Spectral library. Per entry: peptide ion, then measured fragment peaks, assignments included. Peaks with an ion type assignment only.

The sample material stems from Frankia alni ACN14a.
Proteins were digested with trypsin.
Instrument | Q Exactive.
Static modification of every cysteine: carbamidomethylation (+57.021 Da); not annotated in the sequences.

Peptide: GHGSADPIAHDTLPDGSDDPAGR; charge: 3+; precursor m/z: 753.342
167.092; 15% a2
175.119; 14% y1
195.088; 66% b2
232.140; 7% y2
252.109; 11% b3
253.093; 9% internal HD
400.230; 100% y4
493.710; 13% y10++
515.259; 14% y5
525.203; 25% b6
529.734; 15% b11++
534.265; 4% internal PIAHD
571.252; 16% b12-H2O++
580.260; 20% b12++
627.792; 7% b13-H2O++
636.800; 8% b13++
726.822; 8% y14++
735.349; 12% b8
774.336; 32% y8
806.378; 16% b9
867.410; 14% y17++
889.368; 10% y9
986.417; 95% y10
1032.464; 10% y21++
1099.500; 9% y11
1200.550; 13% y12
1272.594; 4% b13
1315.576; 13% y13
1452.633; 4% y14
ID confidence: secure

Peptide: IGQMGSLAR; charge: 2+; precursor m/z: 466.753
84.045; 10% imm Q-NH3
86.097; 100% imm L/I
101.071; 30% imm Q
112.087; 3% imm R-NH3
143.118; 5% a2
158.093; 4% y1-NH3
171.113; 11% b2
175.119; 21% y1
246.156; 6% y2
299.171; 19% b3
359.242; 5% y3
372.695; 16% y7-H2O++
446.274; 5% y4
503.295; 41% y5
634.334; 32% y6
762.395; 4% y7
802.388; 5% y8-NH3
819.415; 21% y8
ID confidence: secure

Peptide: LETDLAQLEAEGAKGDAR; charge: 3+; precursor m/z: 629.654
175.119; 31% y1
200.103; 17% internal AQ
201.124; 11% internal DL-CO
215.139; 88% a2
217.082; 12% internal TD
229.118; 9% internal DL
243.134; 61% b2
246.156; 100% y2
300.155; 7% internal DLA
313.187; 10% internal LAQ
328.113; 6% internal ETD-H2O
330.166; 23% internal TDL
346.124; 7% internal ETD
401.203; 10% internal TDLA
437.724; 8% y9++
441.196; 8% b4-H2O
459.206; 9% b4
502.246; 9% y10++
546.299; 9% y5
558.786; 18% y11++
613.810; 9% y12-H2O++
614.303; 20% y12-NH3++
622.815; 16% y12++
658.334; 38% y13++
674.359; 31% y7
714.878; 14% y14++
772.389; 12% y15++
803.399; 22% y8
814.407; 6% y16-NH3++
822.913; 23% y16++
874.439; 39% y9
985.473; 8% y10-H2O
1003.481; 41% y10
1116.567; 33% y11
1244.626; 11% y12
1315.661; 8% y13
ID confidence: secure

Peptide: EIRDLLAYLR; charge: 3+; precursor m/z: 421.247
112.087; 3% imm R-NH3
136.076; 45% imm Y
158.093; 10% y1-NH3
175.119; 61% y1
207.113; 9% internal AY-CO
215.139; 5% a2
226.136; 3% y3++
235.108; 11% internal AY
248.629; 8% b4-H2O++
271.176; 18% y2-NH3
288.203; 54% y2
434.237; 5% y3-NH3
451.266; 49% y3
496.253; 39% b4-H2O
505.276; 3% y4-NH3
510.308; 3% y8++
514.263; 31% b4
522.304; 100% y4
599.349; 10% a5
609.337; 36% b5-H2O
627.348; 38% b5
635.386; 8% y5
712.435; 4% a6
722.417; 8% b6-H2O
740.438; 11% b6
ID confidence: secure